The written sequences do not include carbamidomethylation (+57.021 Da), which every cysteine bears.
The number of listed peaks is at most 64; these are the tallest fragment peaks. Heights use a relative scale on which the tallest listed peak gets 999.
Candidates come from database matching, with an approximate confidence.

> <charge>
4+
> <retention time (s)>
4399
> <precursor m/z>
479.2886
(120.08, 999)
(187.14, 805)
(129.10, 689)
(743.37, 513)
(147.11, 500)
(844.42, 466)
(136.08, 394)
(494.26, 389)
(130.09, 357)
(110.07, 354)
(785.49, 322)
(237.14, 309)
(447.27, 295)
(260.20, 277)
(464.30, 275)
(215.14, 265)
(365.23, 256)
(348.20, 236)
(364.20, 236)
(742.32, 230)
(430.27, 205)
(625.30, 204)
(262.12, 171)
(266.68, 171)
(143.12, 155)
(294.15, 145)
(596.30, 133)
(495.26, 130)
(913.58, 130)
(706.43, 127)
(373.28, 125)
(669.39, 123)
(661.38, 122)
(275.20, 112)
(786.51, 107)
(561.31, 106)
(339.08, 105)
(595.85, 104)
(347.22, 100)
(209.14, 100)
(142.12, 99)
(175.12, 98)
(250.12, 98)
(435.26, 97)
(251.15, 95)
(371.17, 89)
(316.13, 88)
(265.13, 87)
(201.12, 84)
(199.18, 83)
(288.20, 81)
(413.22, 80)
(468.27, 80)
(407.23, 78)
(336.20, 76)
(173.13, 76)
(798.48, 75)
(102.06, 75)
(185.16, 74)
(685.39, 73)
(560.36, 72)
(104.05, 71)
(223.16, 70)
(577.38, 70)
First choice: no reliable match

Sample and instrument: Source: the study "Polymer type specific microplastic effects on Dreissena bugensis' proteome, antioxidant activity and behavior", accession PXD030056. Biological source: Dreissena rostriformis bugensis. Enzyme: trypsin. The spectra were recorded on Q Exactive HF-X.